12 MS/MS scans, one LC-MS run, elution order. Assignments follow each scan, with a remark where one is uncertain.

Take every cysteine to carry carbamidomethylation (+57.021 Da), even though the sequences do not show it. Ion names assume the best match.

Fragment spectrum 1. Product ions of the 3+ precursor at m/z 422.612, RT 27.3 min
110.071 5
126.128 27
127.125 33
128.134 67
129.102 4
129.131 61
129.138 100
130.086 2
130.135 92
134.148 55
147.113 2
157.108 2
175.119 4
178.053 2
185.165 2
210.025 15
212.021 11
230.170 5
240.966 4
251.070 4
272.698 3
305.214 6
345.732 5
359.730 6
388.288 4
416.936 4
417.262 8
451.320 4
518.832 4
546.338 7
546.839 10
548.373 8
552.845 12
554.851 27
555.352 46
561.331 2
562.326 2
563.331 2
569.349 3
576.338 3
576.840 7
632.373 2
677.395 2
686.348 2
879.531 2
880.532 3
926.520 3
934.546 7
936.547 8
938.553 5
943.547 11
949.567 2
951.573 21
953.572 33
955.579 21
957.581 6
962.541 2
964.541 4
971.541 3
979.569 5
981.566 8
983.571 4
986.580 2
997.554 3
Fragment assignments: -
ID: unknown

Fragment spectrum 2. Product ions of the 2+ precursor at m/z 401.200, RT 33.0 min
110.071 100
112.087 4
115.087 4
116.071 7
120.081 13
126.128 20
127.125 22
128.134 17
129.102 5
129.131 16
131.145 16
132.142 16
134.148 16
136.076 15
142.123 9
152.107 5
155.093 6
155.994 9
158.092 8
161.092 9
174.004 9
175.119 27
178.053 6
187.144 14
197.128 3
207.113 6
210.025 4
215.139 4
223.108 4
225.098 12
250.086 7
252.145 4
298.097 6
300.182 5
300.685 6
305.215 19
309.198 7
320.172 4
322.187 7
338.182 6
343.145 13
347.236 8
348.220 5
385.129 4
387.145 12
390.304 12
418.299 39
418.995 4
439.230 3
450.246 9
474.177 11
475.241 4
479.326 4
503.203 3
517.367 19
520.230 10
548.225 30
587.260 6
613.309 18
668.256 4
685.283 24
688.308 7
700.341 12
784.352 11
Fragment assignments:
y2 +CA: 250.086
y3 +H: 387.145
y4 +S: 474.177
y5 +L: 587.260
y6 +T: 688.308
b2 +LT: 215.139
b2-H2O: 197.128
a2: 187.144
int. LSH-H2O: 320.172
int. LSH: 338.182
int. SHC: 385.129
int. TLSH: 439.230
immonium H: 110.071
ID: LTLSHCA
Estimated probability: 45%
Runners-up: LTISHCA [45%]; something unlisted [10%]
Leucine and isoleucine cannot be told apart here.

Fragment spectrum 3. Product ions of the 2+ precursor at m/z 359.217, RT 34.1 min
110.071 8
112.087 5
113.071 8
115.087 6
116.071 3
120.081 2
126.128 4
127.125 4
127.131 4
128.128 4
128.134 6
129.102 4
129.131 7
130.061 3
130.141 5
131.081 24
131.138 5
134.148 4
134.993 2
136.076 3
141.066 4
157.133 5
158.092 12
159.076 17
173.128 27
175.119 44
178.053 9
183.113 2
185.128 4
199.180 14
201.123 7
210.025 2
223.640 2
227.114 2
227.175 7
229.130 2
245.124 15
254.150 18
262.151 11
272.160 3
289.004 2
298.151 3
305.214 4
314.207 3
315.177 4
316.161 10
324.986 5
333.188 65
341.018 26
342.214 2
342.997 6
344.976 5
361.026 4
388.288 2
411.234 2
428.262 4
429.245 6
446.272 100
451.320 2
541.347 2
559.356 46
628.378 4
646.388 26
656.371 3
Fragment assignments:
y1 +R: 175.119
y2 +S: 262.151
y3 +A: 333.188
y4 +L: 446.272
y4^2+: 223.640
y5 +L: 559.356
y6 +S: 646.388
b2 +AS: 159.076
b3 +L: 272.160
y1-NH3: 158.092
y2-NH3: 245.124
y3-H2O: 315.177
y3-NH3: 316.161
y4-H2O: 428.262
y4-NH3: 429.245
y5-H2O: 541.347
y6-H2O: 628.378
b2-H2O: 141.066
b3-H2O: 254.150
a2: 131.081
int. LA-CO: 157.133
int. SL-CO: 173.128
int. SL-H2O: 183.113
int. LA: 185.128
int. LL-CO: 199.180
int. SL: 201.123
int. LL: 227.175
int. SLL: 314.207
immonium R-NH3: 112.087
ID: ASLLASR
Estimated probability: 95%

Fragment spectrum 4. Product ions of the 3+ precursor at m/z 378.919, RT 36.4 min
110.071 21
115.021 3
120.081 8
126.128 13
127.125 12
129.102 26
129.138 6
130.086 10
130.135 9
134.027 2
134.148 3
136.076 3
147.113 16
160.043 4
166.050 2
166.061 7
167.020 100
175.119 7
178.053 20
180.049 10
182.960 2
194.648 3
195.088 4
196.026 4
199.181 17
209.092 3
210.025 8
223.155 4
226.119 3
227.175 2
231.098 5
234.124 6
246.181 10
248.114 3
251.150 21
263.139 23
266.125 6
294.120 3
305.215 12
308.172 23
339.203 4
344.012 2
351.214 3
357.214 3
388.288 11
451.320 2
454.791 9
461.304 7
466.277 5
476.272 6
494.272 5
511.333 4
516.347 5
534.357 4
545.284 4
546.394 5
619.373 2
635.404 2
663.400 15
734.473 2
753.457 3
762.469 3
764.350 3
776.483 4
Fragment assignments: -
ID: none found

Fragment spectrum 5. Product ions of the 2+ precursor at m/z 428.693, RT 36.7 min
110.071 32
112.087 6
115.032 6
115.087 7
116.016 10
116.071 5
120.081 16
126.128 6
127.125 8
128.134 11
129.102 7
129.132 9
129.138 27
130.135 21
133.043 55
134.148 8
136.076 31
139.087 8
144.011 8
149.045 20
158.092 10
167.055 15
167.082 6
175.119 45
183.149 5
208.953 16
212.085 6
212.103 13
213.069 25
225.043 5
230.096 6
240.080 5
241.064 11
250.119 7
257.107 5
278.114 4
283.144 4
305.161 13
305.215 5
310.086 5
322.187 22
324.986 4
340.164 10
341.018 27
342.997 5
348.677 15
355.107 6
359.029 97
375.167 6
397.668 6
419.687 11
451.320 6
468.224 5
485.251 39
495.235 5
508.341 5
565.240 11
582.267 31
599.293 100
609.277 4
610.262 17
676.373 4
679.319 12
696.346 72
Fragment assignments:
y1 +R: 175.119
y2 +F: 322.187
y3 +Y: 485.251
y5 +GG: 599.293
y6 +P: 696.346
y6^2+: 348.677
y1-NH3: 158.092
y2-NH3: 305.161
y3-NH3: 468.224
y5-NH3: 582.267
y6-NH3: 679.319
y6-NH3^2+: 340.164
b2-H2O: 240.080
a1: 133.043
a2: 230.096
precursor-H2O^2+: 419.687
int. PGG: 212.103
int. GGY: 278.114
int. PGGY: 375.167
immonium R-NH3: 112.087
immonium F: 120.081
immonium Y: 136.076
ID: CPGGYFR
Estimated probability: 45%
Runners-up: something unlisted [55%]

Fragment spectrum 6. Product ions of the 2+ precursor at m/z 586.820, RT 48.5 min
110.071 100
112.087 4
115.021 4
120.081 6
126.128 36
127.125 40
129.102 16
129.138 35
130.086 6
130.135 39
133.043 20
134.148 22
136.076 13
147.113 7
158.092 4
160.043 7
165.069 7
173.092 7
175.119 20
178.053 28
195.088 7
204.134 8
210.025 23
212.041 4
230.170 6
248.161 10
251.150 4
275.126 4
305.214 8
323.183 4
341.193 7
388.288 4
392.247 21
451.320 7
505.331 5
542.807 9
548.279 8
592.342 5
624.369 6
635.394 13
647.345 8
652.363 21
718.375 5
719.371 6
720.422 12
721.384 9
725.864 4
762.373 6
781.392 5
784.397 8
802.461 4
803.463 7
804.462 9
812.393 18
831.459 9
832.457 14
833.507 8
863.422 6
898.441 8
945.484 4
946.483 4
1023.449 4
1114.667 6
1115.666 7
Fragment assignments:
y1 +K: 147.113
y6: 719.371
y7 +I: 832.457
b6: 652.363
y1-H2O: 129.102
y1-NH3: 130.086
a6: 624.369
ID: KDPIPTTSWK
Estimated probability: 70%
Runners-up: something unlisted [30%]

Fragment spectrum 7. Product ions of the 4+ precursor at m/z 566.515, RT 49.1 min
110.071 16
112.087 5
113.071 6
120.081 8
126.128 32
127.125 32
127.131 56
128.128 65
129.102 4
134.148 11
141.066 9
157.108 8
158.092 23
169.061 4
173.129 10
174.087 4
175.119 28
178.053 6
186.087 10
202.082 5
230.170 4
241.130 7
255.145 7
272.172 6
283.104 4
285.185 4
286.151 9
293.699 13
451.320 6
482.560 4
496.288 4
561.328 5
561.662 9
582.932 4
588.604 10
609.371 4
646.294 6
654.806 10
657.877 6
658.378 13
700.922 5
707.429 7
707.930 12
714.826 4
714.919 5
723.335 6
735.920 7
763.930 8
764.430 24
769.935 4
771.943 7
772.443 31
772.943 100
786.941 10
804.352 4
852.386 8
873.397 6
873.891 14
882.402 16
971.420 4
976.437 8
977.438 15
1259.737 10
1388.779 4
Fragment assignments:
y1 +R: 175.119
y4^2+ +VRR: 293.699
y9^2+: 654.806
y10^2+ +H: 723.335
y10^3+: 482.560
y14^2+: 882.402
y14^3+: 588.604
b2 +NA: 186.087
y1-H2O: 157.108
y4-NH3^2+: 285.185
y9-NH3^2+: 646.294
y10-NH3^2+: 714.826
y14-H2O^2+: 873.397
y14-NH3^2+: 873.891
b2-NH3: 169.061
b3-NH3: 283.104
a2: 158.092
immonium H: 110.071
immonium R-NH3: 112.087
immonium F: 120.081
ID: NANSLGGGFHCWTCDVRRR
Estimated probability: 90%

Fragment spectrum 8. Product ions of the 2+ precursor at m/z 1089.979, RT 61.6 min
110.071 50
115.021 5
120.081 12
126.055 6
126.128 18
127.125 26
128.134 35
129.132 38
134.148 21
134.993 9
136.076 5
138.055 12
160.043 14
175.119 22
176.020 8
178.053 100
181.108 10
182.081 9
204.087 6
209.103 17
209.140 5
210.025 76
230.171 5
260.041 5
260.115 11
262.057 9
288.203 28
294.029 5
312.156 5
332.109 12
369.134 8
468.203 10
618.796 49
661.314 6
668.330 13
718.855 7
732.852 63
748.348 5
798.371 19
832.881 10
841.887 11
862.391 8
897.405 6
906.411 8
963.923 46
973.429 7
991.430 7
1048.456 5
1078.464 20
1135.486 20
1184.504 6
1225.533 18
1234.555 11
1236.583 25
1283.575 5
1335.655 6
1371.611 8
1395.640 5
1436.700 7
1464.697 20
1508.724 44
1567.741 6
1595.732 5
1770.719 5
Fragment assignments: -
ID: not identified

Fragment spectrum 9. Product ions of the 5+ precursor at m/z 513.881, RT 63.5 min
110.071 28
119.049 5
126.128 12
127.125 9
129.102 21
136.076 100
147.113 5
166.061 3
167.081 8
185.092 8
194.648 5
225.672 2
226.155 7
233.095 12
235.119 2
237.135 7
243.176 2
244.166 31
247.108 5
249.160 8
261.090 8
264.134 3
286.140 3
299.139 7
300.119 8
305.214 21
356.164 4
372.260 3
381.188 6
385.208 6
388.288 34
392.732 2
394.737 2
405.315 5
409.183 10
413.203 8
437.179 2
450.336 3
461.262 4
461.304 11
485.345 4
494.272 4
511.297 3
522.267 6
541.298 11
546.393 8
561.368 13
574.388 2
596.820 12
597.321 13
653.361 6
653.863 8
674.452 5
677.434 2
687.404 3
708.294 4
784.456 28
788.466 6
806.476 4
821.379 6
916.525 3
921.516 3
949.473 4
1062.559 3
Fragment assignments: -
ID: none found

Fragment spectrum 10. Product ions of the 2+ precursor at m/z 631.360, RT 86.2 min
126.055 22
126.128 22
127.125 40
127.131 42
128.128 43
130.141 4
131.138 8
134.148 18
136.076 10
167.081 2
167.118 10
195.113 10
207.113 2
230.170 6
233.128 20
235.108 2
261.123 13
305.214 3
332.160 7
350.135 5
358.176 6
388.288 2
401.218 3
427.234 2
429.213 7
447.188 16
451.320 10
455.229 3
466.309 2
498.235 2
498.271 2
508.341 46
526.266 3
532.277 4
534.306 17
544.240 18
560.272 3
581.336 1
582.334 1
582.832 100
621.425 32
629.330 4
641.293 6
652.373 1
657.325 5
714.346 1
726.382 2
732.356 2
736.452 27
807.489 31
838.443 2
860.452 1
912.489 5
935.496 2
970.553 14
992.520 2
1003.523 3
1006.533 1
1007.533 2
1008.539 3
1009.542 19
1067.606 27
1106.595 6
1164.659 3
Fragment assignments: -
ID: unknown

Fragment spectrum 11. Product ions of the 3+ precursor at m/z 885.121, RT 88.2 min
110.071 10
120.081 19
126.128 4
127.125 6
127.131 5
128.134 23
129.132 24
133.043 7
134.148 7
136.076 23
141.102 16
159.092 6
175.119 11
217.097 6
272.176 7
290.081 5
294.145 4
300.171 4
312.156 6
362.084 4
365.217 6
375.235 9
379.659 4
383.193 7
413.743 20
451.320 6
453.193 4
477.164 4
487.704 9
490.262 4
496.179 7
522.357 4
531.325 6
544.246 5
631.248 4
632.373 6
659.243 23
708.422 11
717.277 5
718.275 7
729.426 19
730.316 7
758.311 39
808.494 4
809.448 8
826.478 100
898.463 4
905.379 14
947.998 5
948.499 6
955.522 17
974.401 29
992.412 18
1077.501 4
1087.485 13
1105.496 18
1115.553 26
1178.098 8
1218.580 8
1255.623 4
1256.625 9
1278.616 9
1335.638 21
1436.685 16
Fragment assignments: -
ID: no reliable match
Several fragments fit a peptide of similar m/z: HGGEDYVFSLLTGYCEPPTGVSLR (3+), giving y1 175.119, y3 375.235, b5 496.179, y5 531.325, y6 632.373, b6 659.243, y7 729.426, b7 758.311, y8 826.478, b8 905.379, y9 955.522, b9 992.412, b10 1105.496, y10 1115.553, b11 1218.580, y11 1278.616, y12 1335.638, y13 1436.685

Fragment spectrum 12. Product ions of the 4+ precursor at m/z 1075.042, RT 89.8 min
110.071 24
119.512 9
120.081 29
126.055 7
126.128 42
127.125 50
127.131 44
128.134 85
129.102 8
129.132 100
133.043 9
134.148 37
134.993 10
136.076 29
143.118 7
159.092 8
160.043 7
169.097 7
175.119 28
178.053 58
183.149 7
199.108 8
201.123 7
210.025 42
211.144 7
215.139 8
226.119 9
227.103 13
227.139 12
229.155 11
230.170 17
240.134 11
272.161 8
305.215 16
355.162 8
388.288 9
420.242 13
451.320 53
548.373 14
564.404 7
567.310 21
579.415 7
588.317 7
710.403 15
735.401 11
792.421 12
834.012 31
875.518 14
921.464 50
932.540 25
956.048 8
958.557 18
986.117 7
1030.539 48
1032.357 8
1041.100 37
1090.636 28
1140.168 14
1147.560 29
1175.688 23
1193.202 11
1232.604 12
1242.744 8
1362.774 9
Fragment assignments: -
ID: unidentified

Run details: Species in the dataset: Acyrthosiphon pisum and Mus musculus. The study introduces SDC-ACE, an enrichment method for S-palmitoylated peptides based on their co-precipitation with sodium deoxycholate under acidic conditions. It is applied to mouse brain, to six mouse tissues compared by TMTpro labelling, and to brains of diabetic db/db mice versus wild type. Sample details: material: tissue membrane protein fraction (pooled TMT mix of six tissues); tmt channels: kidney, heart, brain, liver, brown adipose tissue, white adipose tissue (2 replicates each), tissue mixture; extract: SDC-ACE enriched de-palmitoylated peptides; method: TMTpro labelling, high pH RP fractionation, Orbitrap Exploris 480, HCD; fraction: high pH fraction 03. The protease used was trypsin. Note that fragmentation was by HCD.